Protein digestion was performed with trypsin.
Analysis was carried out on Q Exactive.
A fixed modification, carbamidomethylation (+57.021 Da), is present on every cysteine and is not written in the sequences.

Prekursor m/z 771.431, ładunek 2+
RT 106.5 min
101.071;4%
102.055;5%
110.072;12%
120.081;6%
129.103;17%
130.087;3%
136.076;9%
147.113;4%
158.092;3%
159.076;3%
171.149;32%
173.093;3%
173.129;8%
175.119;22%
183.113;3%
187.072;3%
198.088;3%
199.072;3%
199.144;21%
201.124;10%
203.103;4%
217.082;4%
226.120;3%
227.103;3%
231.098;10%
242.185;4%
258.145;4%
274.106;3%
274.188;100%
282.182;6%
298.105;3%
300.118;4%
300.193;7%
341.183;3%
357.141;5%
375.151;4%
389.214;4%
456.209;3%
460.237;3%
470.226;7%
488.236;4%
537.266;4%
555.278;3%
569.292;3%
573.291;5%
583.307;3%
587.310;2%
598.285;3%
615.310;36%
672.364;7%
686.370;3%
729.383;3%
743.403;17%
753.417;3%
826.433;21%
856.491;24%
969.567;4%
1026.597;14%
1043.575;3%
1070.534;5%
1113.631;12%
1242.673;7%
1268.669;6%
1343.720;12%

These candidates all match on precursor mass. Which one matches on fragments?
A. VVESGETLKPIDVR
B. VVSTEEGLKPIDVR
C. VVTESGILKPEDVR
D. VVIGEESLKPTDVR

Option C, VVTESGILKPEDVR.

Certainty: confident
Peak assignments: 274.188 y2, 615.310 y5, 171.149 a2, 856.491 y7, 175.119 y1, 199.144 b2, 743.403 y6, 1026.597 y9, 1113.631 y10, 1343.720 y12, 201.124 int. VT, 231.098 int. TE, 173.129 int. VT-CO, 1242.673 y11, 300.193 b3, 470.226 int. KPED, 672.364 y12²⁺, 282.182 b3-H2O, 1268.669 b12, 102.055 Imm-E, 573.291 b6, 258.145 int. SGI, 969.567 y8, 389.214 y3, 217.082 int. ES, 203.103 int. TE-CO, 375.151 int. TESG, 242.185 int. LK, 227.103 int. PE, 598.285 y5-NH3, 199.072 int. ES-H2O, 686.370 b7, 274.106 int. ESG, 183.113 int. VT-H2O, 158.092 y1-NH3, 555.278 b6-H2O